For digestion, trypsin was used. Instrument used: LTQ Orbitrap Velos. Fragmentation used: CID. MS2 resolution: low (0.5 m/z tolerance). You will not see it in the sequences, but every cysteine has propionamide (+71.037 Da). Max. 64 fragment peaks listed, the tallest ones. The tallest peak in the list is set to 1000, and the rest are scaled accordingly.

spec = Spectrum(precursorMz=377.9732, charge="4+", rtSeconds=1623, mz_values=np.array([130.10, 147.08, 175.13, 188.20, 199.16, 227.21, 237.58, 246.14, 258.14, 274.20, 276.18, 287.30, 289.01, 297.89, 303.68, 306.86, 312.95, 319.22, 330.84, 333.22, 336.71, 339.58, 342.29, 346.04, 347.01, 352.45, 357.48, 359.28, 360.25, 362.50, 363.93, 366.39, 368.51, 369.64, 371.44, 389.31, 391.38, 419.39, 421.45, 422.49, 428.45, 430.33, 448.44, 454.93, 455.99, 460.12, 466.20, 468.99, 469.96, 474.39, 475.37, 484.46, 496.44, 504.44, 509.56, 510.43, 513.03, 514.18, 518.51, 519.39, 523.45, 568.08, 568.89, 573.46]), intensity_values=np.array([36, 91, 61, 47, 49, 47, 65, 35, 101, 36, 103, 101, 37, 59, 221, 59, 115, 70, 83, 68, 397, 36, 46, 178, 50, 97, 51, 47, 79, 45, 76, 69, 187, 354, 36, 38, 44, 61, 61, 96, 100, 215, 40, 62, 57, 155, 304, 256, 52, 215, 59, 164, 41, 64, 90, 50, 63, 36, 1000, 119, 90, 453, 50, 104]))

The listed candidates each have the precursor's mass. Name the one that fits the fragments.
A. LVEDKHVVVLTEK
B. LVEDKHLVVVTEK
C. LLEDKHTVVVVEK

Option C, LLEDKHTVVVVEK. Totals of matched b and y ions: 8 for A, 5 for B and 24 for C.

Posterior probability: 0.99
Matched peaks: y1 147.08 | y2 276.18 | y4 474.39 | y5 573.46 | y5^2 287.30 | y6^2 336.71 | y11^3 428.45 | y12^3 466.20 | b2 227.21 | b8^2 468.99 | b9^2 518.51 | b10^2 568.08 | y2-H2O 258.14 | b9-H2O^2 509.56 | y4 M+1 475.37